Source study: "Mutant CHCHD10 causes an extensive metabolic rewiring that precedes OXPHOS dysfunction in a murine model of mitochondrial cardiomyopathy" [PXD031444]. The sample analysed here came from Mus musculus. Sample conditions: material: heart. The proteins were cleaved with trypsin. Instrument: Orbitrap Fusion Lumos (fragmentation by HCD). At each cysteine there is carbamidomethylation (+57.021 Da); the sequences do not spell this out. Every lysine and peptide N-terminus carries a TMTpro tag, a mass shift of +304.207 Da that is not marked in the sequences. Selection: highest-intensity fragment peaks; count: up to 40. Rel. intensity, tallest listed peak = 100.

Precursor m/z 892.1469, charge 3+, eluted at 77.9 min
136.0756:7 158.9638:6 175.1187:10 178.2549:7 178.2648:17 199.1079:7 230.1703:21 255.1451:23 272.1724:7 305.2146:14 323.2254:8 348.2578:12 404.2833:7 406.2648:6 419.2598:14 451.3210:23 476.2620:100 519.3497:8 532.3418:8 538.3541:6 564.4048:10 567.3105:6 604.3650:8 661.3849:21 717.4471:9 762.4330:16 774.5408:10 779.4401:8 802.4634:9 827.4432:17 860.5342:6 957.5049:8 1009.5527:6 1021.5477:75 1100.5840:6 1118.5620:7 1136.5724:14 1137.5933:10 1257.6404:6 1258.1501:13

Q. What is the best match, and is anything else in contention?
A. NLETPSCKN(deam)GFLLDGFPR, 0.99

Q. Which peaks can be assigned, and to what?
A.
- y(1), 175.1187
- y(2), 272.1724
- y(4), 476.2620
- y(9), 1021.5477
- y(10), 1136.5724
- b(1), 419.2598
- b(2), 532.3418
- b(3), 661.3849
- b(4), 762.4330
- b(9) 2+, 827.4432
- y(2)-NH3, 255.1451
- y(10)-H2O, 1118.5620
- internal TP, 199.1079
- cleaved tag, 305.2146

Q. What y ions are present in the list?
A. y1, y2, y4, y9 and y10.

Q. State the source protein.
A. Adenylate kinase 2, mitochondrial (Ak2, Q9WTP6), residues 86 to 103.

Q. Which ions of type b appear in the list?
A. b1, b2, b3, b4 and b9.